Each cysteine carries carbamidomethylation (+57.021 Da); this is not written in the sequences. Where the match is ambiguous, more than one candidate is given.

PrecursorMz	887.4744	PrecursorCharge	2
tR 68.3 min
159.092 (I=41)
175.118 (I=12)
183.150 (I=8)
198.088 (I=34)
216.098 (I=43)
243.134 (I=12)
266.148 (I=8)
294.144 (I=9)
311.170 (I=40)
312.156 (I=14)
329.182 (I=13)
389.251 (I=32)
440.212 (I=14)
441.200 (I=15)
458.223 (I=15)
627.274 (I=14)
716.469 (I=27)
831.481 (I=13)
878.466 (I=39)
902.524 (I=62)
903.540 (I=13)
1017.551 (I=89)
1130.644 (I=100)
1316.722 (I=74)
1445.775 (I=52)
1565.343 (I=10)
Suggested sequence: QSIEWLDADTLILTR
Certainty: 99%
Modified residues: none; Molecular formula: C79H128N20O26; Mass error: +1.9 ppm; Intensity explained: 94%; Cleavages seen: 10 of 14; Taxon: Caulobacter vibrioides; Order not fixed by the main ion series: Q1-S2, T10-I12, L13-T14
Ions assigned: {"immonium W": 159.092, "y1": 175.118, "b2-H2O": 198.088, "b2": 216.098, "int. IE": 243.134, "b3-H2O": 311.170, "b3-NH3": 312.156, "b3": 329.182, "y3": 389.251, "b4-H2O": 440.212, "b4-NH3": 441.200, "b4": 458.223, "b5-NH3": 627.274, "y6": 716.469, "y7": 831.481, "precursor-H2O^2": 878.466, "y8": 902.524, "y9": 1017.551, "y10": 1130.644, "y11": 1316.722, "y12": 1445.775}

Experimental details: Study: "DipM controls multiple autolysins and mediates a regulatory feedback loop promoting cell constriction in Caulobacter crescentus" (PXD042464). This sample is of Caulobacter vibrioides origin. Experimental condition: strain: NA1000 derivative; material: cells; extract: anti-FLAG co-immunoprecipitation after formaldehyde crosslinking. Digested with trypsin. Fragmentation by HCD; spectra measured on Q Exactive Plus.